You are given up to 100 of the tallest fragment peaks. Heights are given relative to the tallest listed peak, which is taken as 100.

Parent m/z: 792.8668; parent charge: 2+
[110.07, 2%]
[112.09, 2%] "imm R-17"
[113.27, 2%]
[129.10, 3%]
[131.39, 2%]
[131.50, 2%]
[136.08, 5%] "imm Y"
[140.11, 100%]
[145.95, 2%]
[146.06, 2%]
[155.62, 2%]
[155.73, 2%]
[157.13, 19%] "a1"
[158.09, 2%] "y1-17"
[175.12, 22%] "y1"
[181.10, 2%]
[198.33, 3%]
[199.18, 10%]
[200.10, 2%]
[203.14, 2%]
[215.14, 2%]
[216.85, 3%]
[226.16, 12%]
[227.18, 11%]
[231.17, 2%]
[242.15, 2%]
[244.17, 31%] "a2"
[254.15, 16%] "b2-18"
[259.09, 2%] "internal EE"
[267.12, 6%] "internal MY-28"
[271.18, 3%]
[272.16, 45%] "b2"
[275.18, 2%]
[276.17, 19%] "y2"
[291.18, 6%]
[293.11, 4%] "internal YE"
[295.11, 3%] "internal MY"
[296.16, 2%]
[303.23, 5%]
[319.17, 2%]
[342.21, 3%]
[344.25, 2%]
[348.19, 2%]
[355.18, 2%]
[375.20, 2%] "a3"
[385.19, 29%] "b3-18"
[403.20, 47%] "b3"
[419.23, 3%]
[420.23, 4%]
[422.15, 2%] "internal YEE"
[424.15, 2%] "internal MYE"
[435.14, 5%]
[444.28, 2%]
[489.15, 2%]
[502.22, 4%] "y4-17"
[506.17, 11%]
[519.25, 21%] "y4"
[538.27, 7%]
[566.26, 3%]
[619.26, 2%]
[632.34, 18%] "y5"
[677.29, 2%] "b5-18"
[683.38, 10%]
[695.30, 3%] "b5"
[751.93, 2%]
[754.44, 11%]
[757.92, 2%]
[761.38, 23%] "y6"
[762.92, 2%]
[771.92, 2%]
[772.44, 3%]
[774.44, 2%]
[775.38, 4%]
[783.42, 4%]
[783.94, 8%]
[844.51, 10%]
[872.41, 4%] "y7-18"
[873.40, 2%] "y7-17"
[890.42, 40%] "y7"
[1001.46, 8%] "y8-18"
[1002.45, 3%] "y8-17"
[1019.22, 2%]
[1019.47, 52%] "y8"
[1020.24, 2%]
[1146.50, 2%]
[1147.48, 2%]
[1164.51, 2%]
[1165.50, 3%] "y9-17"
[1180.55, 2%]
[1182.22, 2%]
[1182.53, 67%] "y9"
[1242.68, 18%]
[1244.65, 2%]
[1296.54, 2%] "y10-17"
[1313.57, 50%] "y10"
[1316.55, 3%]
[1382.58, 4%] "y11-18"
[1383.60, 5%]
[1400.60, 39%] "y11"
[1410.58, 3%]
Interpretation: K(prop)SMYEEEINETR (0.90)
Mods: propionylation on K1; Formula: C66H105N17O26S; Theoretical neutral mass: 1583.7137 Da; Share of listed intensity explained: 64%; Bond coverage: 10 of 11; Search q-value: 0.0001; Taxon: Homo sapiens; Observed mass: 1583.719 Da; Order taken from the database: N9-E10

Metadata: Sample from Homo sapiens. Conditions of this sample: strain: U2OS; material: cells (histone gel bands from total extract). The protease here was trypsin. Which instrument and fragmentation? Q Exactive HF and HCD.